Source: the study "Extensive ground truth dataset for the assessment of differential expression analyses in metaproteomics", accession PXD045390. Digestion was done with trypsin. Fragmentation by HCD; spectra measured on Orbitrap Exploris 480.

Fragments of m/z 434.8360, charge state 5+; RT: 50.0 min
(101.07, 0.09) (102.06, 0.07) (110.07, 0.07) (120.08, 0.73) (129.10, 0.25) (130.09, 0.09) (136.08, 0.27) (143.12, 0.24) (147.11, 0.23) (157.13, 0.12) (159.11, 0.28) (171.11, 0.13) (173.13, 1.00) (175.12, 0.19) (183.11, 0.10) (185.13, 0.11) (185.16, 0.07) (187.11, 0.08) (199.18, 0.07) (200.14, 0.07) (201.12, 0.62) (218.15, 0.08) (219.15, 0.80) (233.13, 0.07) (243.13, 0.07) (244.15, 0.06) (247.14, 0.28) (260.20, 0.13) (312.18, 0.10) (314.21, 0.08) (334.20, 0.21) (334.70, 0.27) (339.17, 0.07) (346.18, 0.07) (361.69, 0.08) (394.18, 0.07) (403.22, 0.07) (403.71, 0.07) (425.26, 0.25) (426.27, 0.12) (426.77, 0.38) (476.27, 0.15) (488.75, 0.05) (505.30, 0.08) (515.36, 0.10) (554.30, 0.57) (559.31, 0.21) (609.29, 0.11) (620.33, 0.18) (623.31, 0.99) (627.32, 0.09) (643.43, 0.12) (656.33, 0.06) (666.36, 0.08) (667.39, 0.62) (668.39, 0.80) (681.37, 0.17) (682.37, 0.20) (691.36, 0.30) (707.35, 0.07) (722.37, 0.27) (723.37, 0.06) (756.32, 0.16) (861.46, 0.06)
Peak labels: 691.36 y6, 136.08 Imm-Y, 129.10 y1-H2O, 147.11 y1, 620.33 y5, 157.13 a2, 185.13 b2, 101.07 Imm-Q, 130.09 y1-NH3, 505.30 y4, 102.06 Imm-E, 346.18 y6++, 110.07 Imm-H, 861.46 y8, 244.15 y4-H2O++
Sequences that fit:
* IAVVHDKTPYGQGLADETKK: 0.90
Chemical formula: C96H156N26O31
Precursor mass error: +0.3 ppm
Matched intensity: 15%
Precursor neutral mass: 2169.144 Da